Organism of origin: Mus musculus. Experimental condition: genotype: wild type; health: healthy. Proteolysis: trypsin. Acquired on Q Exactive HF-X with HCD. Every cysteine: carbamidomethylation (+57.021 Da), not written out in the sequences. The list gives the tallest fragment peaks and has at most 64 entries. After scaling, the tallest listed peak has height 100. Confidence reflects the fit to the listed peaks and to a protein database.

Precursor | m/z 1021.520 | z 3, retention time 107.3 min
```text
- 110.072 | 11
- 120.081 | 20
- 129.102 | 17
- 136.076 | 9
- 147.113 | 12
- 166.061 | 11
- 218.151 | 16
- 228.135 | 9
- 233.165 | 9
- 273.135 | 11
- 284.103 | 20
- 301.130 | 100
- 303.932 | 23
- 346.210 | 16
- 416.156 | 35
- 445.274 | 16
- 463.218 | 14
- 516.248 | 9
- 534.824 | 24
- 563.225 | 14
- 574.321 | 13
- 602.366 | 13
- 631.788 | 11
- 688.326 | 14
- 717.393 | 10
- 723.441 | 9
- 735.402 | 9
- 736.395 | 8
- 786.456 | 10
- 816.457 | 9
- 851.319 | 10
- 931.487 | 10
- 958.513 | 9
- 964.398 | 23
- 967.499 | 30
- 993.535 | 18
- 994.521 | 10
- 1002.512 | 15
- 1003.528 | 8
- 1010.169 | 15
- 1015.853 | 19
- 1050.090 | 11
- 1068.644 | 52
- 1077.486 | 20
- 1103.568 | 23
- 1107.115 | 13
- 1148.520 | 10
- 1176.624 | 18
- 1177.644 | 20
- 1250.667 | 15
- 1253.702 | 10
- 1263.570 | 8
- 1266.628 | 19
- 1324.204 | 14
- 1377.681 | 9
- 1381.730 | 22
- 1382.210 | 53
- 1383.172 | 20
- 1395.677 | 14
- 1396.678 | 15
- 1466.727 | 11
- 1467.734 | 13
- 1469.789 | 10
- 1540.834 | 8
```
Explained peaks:
- b2, 301.130
- y10, 1068.644
- b3, 416.156
- y10 2+, 534.824
- b8, 964.398
- y26 2+, 1381.730
- immonium F, 120.081
- b9, 1077.486
- precursor-NH3 3+, 1015.853
- y19 2+, 993.535
- y1-H2O, 129.102
- y3, 346.210
- y4, 445.274
- y2, 218.151
- y24 2+, 1250.667
- b12 2+, 688.326
- b4, 563.225
- y25 2+, 1324.204
- y5, 574.321
- y1, 147.113
- y20 2+, 1050.090
- a2, 273.135
- immonium H, 110.072
- b11 2+, 631.788
- b10, 1148.520
- b7, 851.319
- y14, 1469.789
- y14 2+, 735.402
- immonium Y, 136.076
- int(NL), 228.135
- y15, 1540.834
Rank 1: YHDFGCALLANLFASEGQPGKVIEVQAK
Match confidence: 99%
Runners-up: -
Molecular formula: C138H212N36O41S
Intensity explained: 55%
Cleavages seen: 17 of 27
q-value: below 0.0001
Neutral mass: 3061.538 Da
Residues whose order the peaks leave open: Y1-H2, G5-A7, S15-Q18, P19-I23
Likely interfering peptide: ISFDLAEYTADVDGVGTLR/2 at m/z 1021.50, with b4 463.218, y6 602.366, y7 717.393, y8 816.457, y9 931.487, y11 1103.568, y12 1266.628, y13 1395.677